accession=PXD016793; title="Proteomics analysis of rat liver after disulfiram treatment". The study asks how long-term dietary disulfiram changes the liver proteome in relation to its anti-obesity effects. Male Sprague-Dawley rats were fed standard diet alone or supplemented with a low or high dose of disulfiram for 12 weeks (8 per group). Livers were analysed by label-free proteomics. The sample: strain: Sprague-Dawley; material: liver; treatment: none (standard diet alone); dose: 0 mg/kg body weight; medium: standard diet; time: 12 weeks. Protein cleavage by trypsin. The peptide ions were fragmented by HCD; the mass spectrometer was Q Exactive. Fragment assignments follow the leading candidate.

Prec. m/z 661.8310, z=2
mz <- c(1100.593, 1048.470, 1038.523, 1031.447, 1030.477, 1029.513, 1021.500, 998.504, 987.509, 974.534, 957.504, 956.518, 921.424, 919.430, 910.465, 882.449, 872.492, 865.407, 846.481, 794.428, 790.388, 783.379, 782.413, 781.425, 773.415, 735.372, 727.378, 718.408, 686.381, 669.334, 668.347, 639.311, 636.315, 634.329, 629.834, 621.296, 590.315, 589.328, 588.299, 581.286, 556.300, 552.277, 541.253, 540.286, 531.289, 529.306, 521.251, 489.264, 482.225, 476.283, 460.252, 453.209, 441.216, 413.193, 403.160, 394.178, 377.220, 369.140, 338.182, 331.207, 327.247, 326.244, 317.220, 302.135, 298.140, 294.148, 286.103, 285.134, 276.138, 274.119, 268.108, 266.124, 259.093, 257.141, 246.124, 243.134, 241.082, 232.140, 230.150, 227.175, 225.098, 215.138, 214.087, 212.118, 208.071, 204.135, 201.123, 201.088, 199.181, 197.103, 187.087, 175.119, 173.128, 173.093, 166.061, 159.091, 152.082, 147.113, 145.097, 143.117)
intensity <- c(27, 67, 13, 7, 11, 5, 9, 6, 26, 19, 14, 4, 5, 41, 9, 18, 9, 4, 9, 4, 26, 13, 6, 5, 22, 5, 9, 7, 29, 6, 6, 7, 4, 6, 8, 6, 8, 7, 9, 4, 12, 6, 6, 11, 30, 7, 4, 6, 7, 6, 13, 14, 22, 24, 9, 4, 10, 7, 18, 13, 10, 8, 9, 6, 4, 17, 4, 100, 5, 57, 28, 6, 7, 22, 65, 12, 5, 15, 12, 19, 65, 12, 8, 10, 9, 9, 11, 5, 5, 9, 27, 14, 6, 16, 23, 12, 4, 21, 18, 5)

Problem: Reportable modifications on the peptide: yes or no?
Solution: Yes, the peptide is modified: oxidation on M9.

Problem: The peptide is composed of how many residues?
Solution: The peptide has 10 residues.

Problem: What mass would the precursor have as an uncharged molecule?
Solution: M = (m/z − 1.00728) × 2 = 1321.647 Da.

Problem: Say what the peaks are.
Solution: 147.113 [y1] | 294.148 [y2] | 441.216 [y3] | 540.286 [y4] | 669.334 [y5] | 782.413 [y6] | 910.465 [y7] | 1038.523 [y8] | 588.299 [y9^2] | 285.134 [b2] | 413.193 [b3] | 541.253 [b4] | 783.379 [b6] | 882.449 [b7] | 1029.513 [b8] | 230.150 [y2-CH4SO] | 276.138 [y2-H2O] | 377.220 [y3-CH4SO] | 974.534 [y8-CH4SO] | 1021.500 [y8-NH3] | 556.300 [y9-CH4SO^2] | 257.141 [a2] | 629.834 [precursor-CH4SO^2] | 394.178 [int VFM[+15.9949]]

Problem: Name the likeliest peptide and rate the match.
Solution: FHQQLEVFM[+15.9949]K, probability 0.99